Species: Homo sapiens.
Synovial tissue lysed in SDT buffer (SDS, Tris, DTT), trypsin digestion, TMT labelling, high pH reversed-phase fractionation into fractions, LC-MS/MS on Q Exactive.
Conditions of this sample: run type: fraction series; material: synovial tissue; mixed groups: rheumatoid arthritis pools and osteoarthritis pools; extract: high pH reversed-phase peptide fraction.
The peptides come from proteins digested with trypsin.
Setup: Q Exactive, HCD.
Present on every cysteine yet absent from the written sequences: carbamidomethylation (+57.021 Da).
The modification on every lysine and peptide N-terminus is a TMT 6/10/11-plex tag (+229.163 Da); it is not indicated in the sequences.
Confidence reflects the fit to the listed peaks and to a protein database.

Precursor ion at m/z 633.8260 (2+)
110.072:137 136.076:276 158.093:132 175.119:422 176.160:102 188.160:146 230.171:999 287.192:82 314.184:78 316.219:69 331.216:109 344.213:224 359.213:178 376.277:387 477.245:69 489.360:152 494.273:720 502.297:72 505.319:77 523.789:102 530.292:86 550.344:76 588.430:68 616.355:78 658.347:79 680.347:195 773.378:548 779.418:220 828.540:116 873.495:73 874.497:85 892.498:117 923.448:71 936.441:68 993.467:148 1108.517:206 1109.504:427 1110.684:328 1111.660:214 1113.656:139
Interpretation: NWQDYGVR
Reliability: almost certain
Chemical formula: C54[13C]4H84N15[15N]O16
Cleavages seen: 7 of 7
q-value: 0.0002
Protein's organism: Homo sapiens
Identified fragments:
110.072 137 unassigned
136.076 276 Imm-Y
158.093 132 y1-NH3
175.119 422 y1
176.160 102 unassigned
188.160 146 unassigned
230.171 999 cleaved tag
287.192 82 unassigned
314.184 78 y3-NH3
316.219 69 a1
331.216 109 unassigned
344.213 224 b1
359.213 178 unassigned
376.277 387 unassigned
477.245 69 y4-NH3
489.360 152 unassigned
494.273 720 y4
502.297 72 a2
505.319 77 unassigned
523.789 102 unassigned
530.292 86 b2
550.344 76 unassigned
588.430 68 unassigned
616.355 78 unassigned
658.347 79 b3
680.347 195 unassigned
773.378 548 b4
779.418 220 unassigned
828.540 116 unassigned
873.495 73 unassigned
874.497 85 unassigned
892.498 117 unassigned
923.448 71 y7
936.441 68 b5
993.467 148 b6
1108.517 206 unassigned
1109.504 427 unassigned
1110.684 328 unassigned
1111.660 214 unassigned
1113.656 139 unassigned